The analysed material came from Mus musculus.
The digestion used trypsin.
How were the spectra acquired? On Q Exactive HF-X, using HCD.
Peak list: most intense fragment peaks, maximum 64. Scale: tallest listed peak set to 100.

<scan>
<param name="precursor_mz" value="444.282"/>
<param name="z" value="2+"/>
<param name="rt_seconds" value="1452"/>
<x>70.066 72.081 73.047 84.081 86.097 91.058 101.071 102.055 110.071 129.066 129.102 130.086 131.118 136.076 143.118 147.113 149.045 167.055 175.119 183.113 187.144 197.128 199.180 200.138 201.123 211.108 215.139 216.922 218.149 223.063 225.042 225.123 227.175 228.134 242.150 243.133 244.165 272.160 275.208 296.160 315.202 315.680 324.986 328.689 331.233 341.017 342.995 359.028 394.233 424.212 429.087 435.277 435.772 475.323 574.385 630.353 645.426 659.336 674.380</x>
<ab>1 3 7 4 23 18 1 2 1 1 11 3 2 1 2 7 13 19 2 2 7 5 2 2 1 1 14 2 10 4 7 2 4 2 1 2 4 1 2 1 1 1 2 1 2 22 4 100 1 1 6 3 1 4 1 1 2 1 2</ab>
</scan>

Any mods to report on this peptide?
The answer is no.

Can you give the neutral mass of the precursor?
First m/z − 1.00728, then × 2: 886.549 Da.

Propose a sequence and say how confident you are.
EIAVTVKK, 0.99

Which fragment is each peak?
m/z 72.081: imm. V
m/z 84.081: imm. K-NH3
m/z 86.097: imm. L/I
m/z 102.055: a1
m/z 129.102: y1-H2O
m/z 130.086: y1-NH3
m/z 147.113: y1
m/z 215.139: a2
m/z 225.123: b2-H2O
m/z 243.133: b2
m/z 275.208: y2
m/z 296.160: b3-H2O
m/z 435.277: p-H2O 2+
m/z 435.772: p-NH3 2+
m/z 475.323: y4
m/z 574.385: y5
m/z 645.426: y6

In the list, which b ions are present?
b2.